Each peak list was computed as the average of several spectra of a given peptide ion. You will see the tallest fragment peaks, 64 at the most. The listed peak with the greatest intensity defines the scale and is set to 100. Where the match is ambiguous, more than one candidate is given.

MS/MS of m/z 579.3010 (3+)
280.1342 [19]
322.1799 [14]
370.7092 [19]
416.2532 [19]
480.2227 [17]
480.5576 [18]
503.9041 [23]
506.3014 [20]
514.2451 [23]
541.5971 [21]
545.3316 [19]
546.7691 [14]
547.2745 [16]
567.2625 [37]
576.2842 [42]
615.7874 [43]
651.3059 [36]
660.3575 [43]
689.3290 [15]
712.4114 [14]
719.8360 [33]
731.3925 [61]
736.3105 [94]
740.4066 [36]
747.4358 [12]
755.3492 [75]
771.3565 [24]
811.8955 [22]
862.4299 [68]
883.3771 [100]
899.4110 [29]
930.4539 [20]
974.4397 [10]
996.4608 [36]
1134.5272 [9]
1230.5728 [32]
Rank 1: LLAHAPHLFC(+57.02)C(+57.02)GIAR
Confidence: 99%
Modifications: carbamidomethylation on C10 and carbamidomethylation on C11
Intensity explained: 69%
Order taken from the database: I13-R15
Peak assignments:
280.1342 [19] "y5-NH3++"
322.1799 [14] "internal LAH"
370.7092 [19] "b7++"
416.2532 [19] "y4"
480.2227 [17] "y12+++"
480.5576 [18] "y12+++ M+1"
503.9041 [23] "y13+++"
506.3014 [20] "b5"
514.2451 [23] "?"
541.5971 [21] "y14+++"
545.3316 [19] "?"
546.7691 [14] "?"
547.2745 [16] "?"
567.2625 [37] "y9++"
576.2842 [42] "y5"
615.7874 [43] "y10++"
651.3059 [36] "y11++"
660.3575 [43] "?"
689.3290 [15] "b12++"
712.4114 [14] "a7"
719.8360 [33] "y12++"
731.3925 [61] "?"
736.3105 [94] "y6"
740.4066 [36] "b7"
747.4358 [12] "?"
755.3492 [75] "y13++"
771.3565 [24] "?"
811.8955 [22] "y14++"
862.4299 [68] "?"
883.3771 [100] "y7"
899.4110 [29] "?"
930.4539 [20] "?"
974.4397 [10] "?"
996.4608 [36] "y8"
1134.5272 [9] "?"
1230.5728 [32] "y10"

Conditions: The sample is from Zea mays. Fragmented by CID.